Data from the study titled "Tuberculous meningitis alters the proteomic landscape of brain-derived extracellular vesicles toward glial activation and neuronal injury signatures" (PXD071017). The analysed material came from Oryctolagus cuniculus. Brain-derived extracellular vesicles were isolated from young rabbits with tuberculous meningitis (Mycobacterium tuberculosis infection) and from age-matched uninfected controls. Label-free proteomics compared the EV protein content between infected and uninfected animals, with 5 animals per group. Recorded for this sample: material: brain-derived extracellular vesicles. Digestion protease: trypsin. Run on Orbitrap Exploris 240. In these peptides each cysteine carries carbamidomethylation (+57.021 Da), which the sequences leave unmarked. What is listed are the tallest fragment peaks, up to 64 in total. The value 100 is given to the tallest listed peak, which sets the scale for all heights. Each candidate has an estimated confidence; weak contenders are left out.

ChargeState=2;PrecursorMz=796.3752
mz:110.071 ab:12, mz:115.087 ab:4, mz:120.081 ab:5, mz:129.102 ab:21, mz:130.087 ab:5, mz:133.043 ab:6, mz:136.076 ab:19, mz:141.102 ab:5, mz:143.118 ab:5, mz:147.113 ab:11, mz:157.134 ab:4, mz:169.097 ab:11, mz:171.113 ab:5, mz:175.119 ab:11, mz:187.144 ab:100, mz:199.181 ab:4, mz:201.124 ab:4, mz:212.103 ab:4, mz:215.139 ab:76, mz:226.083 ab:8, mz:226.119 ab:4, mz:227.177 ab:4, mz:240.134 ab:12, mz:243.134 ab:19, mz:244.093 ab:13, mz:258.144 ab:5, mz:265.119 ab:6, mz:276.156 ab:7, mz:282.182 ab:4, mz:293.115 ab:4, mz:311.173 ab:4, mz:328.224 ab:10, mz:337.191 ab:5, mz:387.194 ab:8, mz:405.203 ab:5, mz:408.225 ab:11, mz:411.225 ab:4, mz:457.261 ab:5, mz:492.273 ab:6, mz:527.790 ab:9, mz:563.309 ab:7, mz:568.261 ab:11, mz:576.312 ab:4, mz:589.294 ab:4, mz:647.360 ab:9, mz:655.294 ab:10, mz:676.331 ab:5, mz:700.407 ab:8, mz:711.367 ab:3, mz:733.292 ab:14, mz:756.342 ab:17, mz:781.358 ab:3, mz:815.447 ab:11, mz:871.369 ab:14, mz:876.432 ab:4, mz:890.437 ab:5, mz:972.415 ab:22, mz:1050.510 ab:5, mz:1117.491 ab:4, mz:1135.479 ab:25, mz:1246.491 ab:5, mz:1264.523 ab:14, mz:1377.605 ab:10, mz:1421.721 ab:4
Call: TLLEYTDTSYEEK, probability 99%
Chemical formula: C70H106N14O28 | Monoisotopic mass: 1590.7301 Da | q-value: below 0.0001 | Protein: Glutathione S-transferase (LOC100357148, G1TY06) | Taxon: Oryctolagus cuniculus | Neutral mass: 1590.736 Da | Order taken from the database: T1-L2
Labelled peaks:
a2 187.144
b2 215.139
y9 1135.479
y8 972.415
y1-H2O 129.102
Y immonium 136.076
int. LE 243.134
y6 756.342
y10 1264.523
y7 871.369
y1 147.113
y4 568.261
y11 1377.605
y5 655.294
b3 328.224
y2 276.156
int. YT 265.119
y3 405.203
y1-NH3 130.087
y2-H2O 258.144
int. EY 293.115
int. LL-CO 199.181
int. LL 227.177